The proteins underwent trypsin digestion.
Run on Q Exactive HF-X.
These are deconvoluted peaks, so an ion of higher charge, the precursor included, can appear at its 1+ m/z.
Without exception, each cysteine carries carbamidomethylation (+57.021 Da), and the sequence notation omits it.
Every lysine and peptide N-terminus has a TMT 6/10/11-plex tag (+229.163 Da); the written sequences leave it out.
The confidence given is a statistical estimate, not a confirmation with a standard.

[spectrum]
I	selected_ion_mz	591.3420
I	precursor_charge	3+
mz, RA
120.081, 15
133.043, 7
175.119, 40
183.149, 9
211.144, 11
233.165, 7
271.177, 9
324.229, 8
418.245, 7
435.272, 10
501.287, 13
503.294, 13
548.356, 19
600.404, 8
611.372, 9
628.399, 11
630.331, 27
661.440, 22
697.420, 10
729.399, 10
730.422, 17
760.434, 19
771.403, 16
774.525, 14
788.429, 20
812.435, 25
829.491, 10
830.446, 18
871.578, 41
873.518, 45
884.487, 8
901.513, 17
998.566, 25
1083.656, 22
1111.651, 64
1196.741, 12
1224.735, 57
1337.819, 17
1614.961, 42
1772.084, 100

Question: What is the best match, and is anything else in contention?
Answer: {"GVDEVTIVNILTNR": "confident, 99%"}

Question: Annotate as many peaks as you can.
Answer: 175.119 = y1; 501.287 = b3; 503.294 = y4; 630.331 = b4; 729.399 = b5; 730.422 = y6; 812.435 = b6-H2O; 829.491 = y7; 830.446 = b6

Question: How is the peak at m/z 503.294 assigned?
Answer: The peak at m/z 503.294 is the ion y4, which here means the last 4 residues (LTNR), charge 1+.

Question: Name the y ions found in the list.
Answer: y1, y4, y6 and y7.